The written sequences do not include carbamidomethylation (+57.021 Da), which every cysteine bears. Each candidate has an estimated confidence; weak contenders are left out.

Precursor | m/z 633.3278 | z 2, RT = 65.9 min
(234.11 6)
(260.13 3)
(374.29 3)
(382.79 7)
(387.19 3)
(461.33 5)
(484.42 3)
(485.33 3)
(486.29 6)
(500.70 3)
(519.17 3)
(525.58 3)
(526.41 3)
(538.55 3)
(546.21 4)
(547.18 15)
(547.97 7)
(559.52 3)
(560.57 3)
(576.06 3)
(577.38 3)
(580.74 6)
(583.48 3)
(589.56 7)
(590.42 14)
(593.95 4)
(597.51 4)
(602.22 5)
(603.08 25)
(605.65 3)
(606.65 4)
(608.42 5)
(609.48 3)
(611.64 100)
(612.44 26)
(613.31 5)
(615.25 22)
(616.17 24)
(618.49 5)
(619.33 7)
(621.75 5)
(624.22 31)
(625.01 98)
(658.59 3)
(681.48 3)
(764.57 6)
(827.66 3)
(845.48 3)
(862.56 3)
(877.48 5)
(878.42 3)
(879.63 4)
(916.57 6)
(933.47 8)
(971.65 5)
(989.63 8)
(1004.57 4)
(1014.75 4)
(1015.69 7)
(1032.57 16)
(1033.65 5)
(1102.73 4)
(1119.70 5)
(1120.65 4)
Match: [Carbamyl]-ETLDRFGAVSK (very likely, 85%) / another sequence or form (long shot, 15%)
Molecular formula: C54H88N16O19; Calculated mass: 1264.6412 Da; Error: -0.1 ppm; Share of listed intensity explained: 23%; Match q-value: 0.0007; Protein match: Putative competence-damage inducible protein (cinA, P46323); Organism: Bacillus subtilis; Neutral mass: 1264.641 Da
Peak labels: 234.11 y2 | 382.79 y7(2+) | 387.19 b3 | 461.33 y5 | 547.18 y10(2+) | 590.42 y6-H2O | 608.42 y6 | 609.48 y6+i | 624.22 parent-H2O(2+) | 764.57 y7 | 845.48 b7-NH3 | 933.47 b8 | 1004.57 a9 | 1032.57 b9 | 1033.65 b9+i | 1119.70 b10 | 1120.65 b10+i

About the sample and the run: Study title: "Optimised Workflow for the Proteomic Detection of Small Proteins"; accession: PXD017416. The sample originates from Bacillus subtilis subsp. subtilis str. 168. Experimental condition: strain: 168 trp+; material: cells; extract: Lys-C digest; method: LTQ Orbitrap Elite, CID. Fragmentation mode: CID. Expect fragment mass errors of up to 0.5 m/z.